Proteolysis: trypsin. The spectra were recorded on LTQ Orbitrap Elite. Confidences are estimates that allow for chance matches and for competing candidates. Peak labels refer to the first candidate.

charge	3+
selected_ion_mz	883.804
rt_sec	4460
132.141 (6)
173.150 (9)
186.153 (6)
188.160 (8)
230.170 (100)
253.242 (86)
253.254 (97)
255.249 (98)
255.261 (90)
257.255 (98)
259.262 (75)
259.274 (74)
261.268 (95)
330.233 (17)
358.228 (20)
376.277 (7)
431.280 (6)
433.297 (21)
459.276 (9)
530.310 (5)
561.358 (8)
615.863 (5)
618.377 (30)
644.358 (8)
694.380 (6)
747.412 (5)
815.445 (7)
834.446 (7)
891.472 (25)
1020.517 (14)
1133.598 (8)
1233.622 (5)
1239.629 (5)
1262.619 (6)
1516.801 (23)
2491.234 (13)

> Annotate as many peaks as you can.
376.277  y1
433.297  y2
561.358  y3
618.377  y4
747.412  y5
834.446  y6
891.472  y7
1020.517  y8
1133.598  y9
358.228  b1
459.276  b2
530.310  b3
644.358  b4
694.380  b8²⁺
1516.801  b9
815.445  b10²⁺
330.233  a1
431.280  a2
230.170  cleaved tag

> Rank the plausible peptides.
(+229.16)-QTANK(+229.16)QEEEIEGSEGQGK(+229.16)
Confidence in the match: 0.99
Other candidates: -

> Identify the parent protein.
Uncharacterized protein (MGAL_10B064782, A0A8B6HDP9), residues 250 to 267.

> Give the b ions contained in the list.
b1, b2, b3, b4, b8, b9 and b10.

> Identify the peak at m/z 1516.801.
Peak at m/z 1516.801, assigned b9: the first 9 residues (QTANKQEEE), charge 1+.